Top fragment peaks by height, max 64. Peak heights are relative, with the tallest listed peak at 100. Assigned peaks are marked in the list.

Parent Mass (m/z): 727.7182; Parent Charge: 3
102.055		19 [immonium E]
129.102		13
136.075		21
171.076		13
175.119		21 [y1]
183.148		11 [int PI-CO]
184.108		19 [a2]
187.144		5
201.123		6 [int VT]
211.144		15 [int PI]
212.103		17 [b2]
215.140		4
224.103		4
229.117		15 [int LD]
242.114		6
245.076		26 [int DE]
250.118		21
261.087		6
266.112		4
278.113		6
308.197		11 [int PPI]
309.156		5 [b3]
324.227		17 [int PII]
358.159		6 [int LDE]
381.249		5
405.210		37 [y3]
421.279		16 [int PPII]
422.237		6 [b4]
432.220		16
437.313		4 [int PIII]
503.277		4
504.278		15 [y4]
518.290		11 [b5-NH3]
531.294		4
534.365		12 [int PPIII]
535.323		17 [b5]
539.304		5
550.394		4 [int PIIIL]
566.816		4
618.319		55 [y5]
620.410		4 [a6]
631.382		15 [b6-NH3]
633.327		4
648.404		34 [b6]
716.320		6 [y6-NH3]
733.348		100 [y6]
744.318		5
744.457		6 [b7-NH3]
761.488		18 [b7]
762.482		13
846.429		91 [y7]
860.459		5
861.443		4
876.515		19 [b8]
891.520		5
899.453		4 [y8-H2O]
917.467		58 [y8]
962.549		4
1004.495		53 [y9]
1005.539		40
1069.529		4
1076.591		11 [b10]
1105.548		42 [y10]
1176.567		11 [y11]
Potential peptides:
- NPPIIILDEATSALDNVTER (99%)
PTMs: none; Theoretical neutral mass: 2180.1325 Da; Precursor mass error: +0.1 ppm; Matched intensity: 79%; Backbone bonds with an ion: 17 of 19; Protein's organism: Clostridioides difficile; Residues the ladder does not order: N1-P2, T18-E19

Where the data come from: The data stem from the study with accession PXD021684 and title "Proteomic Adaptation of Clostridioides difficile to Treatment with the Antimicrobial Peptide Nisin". Organism: Clostridioides difficile 630. Protease for the digest: trypsin. Peptide fragmentation: HCD.